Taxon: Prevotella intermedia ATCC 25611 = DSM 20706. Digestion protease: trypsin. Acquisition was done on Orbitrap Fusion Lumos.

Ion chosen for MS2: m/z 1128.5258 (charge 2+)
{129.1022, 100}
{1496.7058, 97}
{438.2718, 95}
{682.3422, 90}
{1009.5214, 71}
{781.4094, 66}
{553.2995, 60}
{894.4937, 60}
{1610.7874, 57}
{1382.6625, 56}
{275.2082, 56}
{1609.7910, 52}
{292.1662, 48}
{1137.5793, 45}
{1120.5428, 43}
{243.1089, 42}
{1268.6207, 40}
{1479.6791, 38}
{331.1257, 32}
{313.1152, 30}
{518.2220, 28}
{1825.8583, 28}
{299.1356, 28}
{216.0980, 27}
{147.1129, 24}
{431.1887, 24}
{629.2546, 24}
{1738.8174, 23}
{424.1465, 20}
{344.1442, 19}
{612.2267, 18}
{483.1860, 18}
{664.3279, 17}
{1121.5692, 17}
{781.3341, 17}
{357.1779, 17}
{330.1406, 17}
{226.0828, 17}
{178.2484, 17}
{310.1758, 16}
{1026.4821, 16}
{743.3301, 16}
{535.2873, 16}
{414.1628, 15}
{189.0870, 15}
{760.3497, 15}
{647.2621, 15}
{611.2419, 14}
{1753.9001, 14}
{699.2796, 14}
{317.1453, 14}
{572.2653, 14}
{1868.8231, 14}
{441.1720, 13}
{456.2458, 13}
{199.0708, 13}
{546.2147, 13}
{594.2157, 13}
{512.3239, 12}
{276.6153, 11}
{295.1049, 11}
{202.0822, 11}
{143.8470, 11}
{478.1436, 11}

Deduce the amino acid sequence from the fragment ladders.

The precursor has m/z 1128.5258 and charge 2+, which gives a neutral mass of 2255.037 Da.

We read the y series from the C-terminus, starting from water plus a proton (19.018):
y1 147.1129: +128.0951 = K
y2 275.2082: +128.0953 = K
y3 438.2718: +163.0636 = Y
y4 553.2995: +115.0277 = D
y5 682.3422: +129.0427 = E
y6 781.4094: +99.0672 = V
y7 894.4937: +113.0843 = L/I
y8 1009.5214: +115.0277 = D
y9 1137.5793: +128.0579 = Q
y10 1268.6207: +131.0414 = M
y11 1382.6625: +114.0418 = N
y12 1496.7058: +114.0433 = N
y13 1609.7910: +113.0852 = L/I
y14 1738.8174: +129.0264 = E
y15 1825.8583: +87.0409 = S
The gap from the last y ion to the whole peptide (MH+) is 430.19, which corresponds to an unresolved gap

b series | from N-terminus | start H+ (1.007):
b2 189.0870: +188.0797 = a gap that fits G + M, or S + T (order open)
b3 317.1453: +128.0583 = Q
b4 431.1887: +114.0434 = N
b5 518.2220: +87.0333 = S
b6 647.2621: +129.0401 = E
b7 760.3497: +113.0876 = L/I

Result: {188.0797}QNSELNNMQDLVEDYKK, incomplete where a mass is shown. L stands for leucine or isoleucine, which have the same mass.

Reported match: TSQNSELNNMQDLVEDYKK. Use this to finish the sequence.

TS weighs 188.080, for the gap of 188.0797.
Total: 2255.038 Da calculated, 2255.037 Da from the precursor.

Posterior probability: 99%
Peak annotations:
- y1-H2O+, 129.1022
- y1+, 147.1129
- b2+, 189.0870
- int(NS), 202.0822
- int(SQ), 216.0980
- int(QN), 243.1089
- y2+, 275.2082
- int(YK), 292.1662
- b3-H2O+, 299.1356
- int(NSE-H2O), 313.1152
- b3+, 317.1453
- int(SQN), 330.1406
- int(NSE), 331.1257
- int(VED), 344.1442
- int(ELN), 357.1779
- b4-NH3+, 414.1628
- b4+, 431.1887
- y3+, 438.2718
- int(QDLV), 456.2458
- b5+, 518.2220
- y4-H2O+, 535.2873
- y4+, 553.2995
- b6-H2O+, 629.2546
- b6+, 647.2621
- y5-H2O+, 664.3279
- y5+, 682.3422
- b7+, 760.3497
- y6+, 781.4094
- y7+, 894.4937
- y8+, 1009.5214
- y9-NH3+, 1120.5428
- y9+, 1137.5793
- y10+, 1268.6207
- y11+, 1382.6625
- y12-NH3+, 1479.6791
- y12+, 1496.7058
- y13+, 1609.7910
- y13+ iso1, 1610.7874
- y14+, 1738.8174
- y15+, 1825.8583